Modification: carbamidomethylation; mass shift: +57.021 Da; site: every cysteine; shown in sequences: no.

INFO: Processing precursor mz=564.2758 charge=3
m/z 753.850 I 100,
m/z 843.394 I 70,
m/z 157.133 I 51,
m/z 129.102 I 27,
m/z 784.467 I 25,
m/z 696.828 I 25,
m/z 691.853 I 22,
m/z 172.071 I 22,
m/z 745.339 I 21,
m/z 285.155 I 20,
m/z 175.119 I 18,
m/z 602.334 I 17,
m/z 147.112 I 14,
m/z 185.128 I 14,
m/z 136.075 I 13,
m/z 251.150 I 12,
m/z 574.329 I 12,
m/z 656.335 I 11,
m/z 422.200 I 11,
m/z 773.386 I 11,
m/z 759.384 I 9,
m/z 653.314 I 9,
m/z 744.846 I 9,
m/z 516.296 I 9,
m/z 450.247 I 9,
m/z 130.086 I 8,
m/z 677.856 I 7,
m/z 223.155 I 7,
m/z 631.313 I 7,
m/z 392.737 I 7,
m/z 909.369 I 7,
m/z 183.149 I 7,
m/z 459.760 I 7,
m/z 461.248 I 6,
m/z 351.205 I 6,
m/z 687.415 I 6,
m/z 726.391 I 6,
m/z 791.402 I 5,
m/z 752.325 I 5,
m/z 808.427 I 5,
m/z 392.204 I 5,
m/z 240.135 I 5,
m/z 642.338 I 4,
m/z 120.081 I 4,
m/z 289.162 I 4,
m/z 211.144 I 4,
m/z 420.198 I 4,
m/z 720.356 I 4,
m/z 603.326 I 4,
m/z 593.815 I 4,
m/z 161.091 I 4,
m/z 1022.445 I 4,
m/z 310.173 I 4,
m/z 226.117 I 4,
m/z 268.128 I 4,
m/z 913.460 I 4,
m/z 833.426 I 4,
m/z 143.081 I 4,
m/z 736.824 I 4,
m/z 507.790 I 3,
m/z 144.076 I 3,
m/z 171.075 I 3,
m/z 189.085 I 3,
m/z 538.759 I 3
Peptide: AINSTQEMDRIQER
Confidence in the match: strong
Molecular formula: C67H115N23O26S
Monoisotopic mass: 1689.8104 Da
Cleavages seen: 6 of 13
Observed mass: 1689.806 Da
Order taken from the database: A1-I2, T5-Q6, E7-D9, R10-E13
Peak labels: y1+ at 175.119; y5++ at 351.205; y8++ at 538.759; y10++ at 653.314; y11++ at 696.828; y12++ at 753.850; b2+ at 185.128; y12-H2O++ at 744.846; y12-NH3++ at 745.339; a2+ at 157.133

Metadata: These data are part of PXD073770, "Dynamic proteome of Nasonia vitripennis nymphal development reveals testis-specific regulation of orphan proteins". The sample was taken from Nasonia vitripennis. Digestion: trypsin. Recorded on Q Exactive HF.